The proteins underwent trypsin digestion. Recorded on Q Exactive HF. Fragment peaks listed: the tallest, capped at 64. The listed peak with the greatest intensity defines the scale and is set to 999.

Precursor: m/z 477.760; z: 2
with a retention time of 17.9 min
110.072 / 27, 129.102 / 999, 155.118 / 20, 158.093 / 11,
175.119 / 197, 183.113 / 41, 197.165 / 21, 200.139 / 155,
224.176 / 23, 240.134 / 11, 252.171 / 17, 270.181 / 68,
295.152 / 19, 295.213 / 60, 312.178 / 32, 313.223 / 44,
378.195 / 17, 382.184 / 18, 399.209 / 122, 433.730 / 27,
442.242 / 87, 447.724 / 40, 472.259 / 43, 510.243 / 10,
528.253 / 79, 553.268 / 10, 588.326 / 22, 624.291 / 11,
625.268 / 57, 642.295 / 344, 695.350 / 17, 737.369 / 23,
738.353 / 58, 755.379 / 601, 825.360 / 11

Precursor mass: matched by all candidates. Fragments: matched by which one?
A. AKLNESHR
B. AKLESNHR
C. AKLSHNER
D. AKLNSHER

A

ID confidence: very strong, 99%
Fragment matches: 110.072: H immonium | 158.093: y1-NH3 | 175.119: y1 | 183.113: b2-NH3 | 200.139: b2 | 295.152: y2-NH3 | 295.213: b3-H2O | 312.178: y2 | 313.223: b3 | 378.195: y6²⁺ | 382.184: y3-NH3 | 399.209: y3 | 433.730: y7-NH3²⁺ | 442.242: y7²⁺ | 510.243: y4-H2O | 528.253: y4 | 624.291: y5-H2O | 625.268: y5-NH3 | 642.295: y5 | 737.369: y6-H2O | 738.353: y6-NH3 | 755.379: y6